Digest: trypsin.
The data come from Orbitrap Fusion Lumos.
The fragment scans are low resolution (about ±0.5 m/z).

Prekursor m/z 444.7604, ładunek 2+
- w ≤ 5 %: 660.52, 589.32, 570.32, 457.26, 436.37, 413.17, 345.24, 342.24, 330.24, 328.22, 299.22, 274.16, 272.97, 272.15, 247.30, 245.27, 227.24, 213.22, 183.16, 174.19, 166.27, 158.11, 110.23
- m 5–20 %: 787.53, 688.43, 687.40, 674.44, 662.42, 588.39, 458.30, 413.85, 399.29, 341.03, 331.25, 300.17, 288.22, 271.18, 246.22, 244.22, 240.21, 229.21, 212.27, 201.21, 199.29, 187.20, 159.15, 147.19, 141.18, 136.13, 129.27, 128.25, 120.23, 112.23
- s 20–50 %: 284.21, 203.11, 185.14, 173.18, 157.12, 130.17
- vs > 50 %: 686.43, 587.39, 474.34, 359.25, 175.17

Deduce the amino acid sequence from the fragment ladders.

The precursor ion at m/z 444.7604 carries charge 2+, so its neutral mass is 887.506 Da.

y series, C-terminal residue first, counted from water plus a proton (19.018):
y2 288.22: +269.20 = a gap, perhaps L/I + R
y3 359.25: +71.03 = A
y4 474.34: +115.09 = D
y5 587.39: +113.05 = L/I
y6 686.43: +99.04 = V
y7 787.53: +101.10 = T
Gap from the last y ion to MH+: 100.98 = T

Putting the steps together: TTVLDA[gap 269.20]. This is not a full sequence. Mass does not tell L from I, so L stands for either.

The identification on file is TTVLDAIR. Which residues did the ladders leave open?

IR accounts for the 269.20 gap (calc. 269.185).
Calculated mass 887.508 Da; observed 887.506 Da.

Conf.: 99%
Assigned peaks: 288.22 is y2, 359.25 is y3, 474.34 is y4, 587.39 is y5, 686.43 is y6, 787.53 is y7, 203.11 is b2, 157.12 is y1-H2O, 271.18 is y2-NH3, 457.26 is y4-NH3, 570.32 is y5-NH3, 185.14 is b2-H2O, 284.21 is b3-H2O, 274.16 is a3, 175.17 is y1 or a2, 588.39 is y5 isotope, 687.40 is y6 isotope